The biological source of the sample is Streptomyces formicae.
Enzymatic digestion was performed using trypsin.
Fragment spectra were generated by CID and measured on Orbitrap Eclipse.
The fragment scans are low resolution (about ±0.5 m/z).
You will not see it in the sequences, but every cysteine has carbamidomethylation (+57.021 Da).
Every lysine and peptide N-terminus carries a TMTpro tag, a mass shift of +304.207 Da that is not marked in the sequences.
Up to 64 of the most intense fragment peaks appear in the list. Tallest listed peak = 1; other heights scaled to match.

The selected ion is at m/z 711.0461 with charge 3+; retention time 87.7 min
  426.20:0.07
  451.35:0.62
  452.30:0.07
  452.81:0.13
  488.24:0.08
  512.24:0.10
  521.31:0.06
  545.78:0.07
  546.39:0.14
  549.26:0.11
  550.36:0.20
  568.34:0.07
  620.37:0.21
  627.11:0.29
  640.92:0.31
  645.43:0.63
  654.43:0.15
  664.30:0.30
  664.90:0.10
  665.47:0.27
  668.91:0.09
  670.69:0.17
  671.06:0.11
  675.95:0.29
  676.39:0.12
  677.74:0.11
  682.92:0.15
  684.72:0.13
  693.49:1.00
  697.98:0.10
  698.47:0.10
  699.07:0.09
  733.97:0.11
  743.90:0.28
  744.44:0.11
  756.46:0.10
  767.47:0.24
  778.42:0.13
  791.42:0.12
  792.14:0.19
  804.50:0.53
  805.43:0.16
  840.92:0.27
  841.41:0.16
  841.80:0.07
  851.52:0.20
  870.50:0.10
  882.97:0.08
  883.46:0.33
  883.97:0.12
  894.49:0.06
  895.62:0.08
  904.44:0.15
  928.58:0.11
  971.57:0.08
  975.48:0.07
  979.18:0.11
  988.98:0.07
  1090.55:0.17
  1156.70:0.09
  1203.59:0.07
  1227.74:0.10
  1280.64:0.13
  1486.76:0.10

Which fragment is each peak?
{"549.26": "y5", "620.37": "y6 +A", "767.47": "y7 +F", "904.44": "y8 +H", "452.81": "y8++", "975.48": "y9 +A", "488.24": "y9++", "1090.55": "y10 +D", "545.78": "y10++", "1203.59": "y11 +I", "1486.76": "y13 +PW", "743.90": "y13++", "546.39": "b2 +QL", "645.43": "b3 +V", "928.58": "b5 +PW", "521.31": "b6++ +I", "1156.70": "b7 +D", "1227.74": "b8 +A", "682.92": "b9++ +H", "756.46": "b10++ +F", "792.14": "b11++ +A", "979.18": "b15++"}

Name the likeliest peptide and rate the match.
QLVPWIDAHFATSGER 99%

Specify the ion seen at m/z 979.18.
Assignment for m/z 979.18: b15++, i.e. the first 15 residues (QLVPWIDAHFATSGE), charge 2+.

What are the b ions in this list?
b2, b3, b5, b6, b7, b8, b9, b10, b11 and b15.

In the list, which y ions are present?
y5, y6, y7, y8, y9, y10, y11 and y13.

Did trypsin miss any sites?
Missed sites: 0.